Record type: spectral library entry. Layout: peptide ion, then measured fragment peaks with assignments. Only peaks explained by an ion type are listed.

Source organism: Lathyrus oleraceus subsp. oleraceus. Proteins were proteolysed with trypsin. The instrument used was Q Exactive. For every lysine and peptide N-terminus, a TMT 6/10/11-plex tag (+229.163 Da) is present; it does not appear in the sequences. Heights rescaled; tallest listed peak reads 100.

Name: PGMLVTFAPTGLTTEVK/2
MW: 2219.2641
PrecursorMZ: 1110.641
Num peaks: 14
120.081 8 imm(F)
230.170 100 tag ion
376.275 32 y1
384.244 24 b2
475.345 13 y2
487.291 28 a3
515.285 71 b3
586.378 17 y3-H2O
600.376 14 a4
628.370 54 b4
705.432 16 y4
727.439 47 b5
828.488 13 b6
1046.593 16 b8
Estimated confidence: secure

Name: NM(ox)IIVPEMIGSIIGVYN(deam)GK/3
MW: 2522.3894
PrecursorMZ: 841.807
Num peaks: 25
136.076 10 imm(Y)
199.108 4 int PE-CO
227.103 28 int PE
230.170 23 tag ion
344.213 4 b1
358.143 16 int PEM
376.276 13 y1
433.297 60 y2
491.249 8 b2
540.334 10 b3-CH4SO
548.324 29 y3
576.338 4 a3
604.333 18 b3
653.419 17 b4-CH4SO
711.387 25 y4
717.416 54 b4
752.486 26 b5-CH4SO
788.489 4 a5
810.453 4 y5
816.485 100 b5
867.477 17 y6
978.585 5 b7-CH4SO
980.556 7 y7
1042.581 31 b7
1173.618 18 b8
Estimated confidence: secure

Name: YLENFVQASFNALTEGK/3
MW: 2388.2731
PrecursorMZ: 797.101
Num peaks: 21
120.081 65 imm(F)
230.170 47 tag ion
262.119 9 int NF
376.276 22 y1
393.233 17 b1
433.297 61 y2
506.318 19 b2
562.340 29 y3
635.360 29 b3
663.387 47 y4
721.409 9 a4
749.403 100 b4
776.471 22 y5
847.506 9 y6
868.477 29 a5
896.471 100 b5
961.549 9 y7
967.551 7 a6
995.540 53 b6
1123.597 10 b7
1194.643 8 b8
Estimated confidence: secure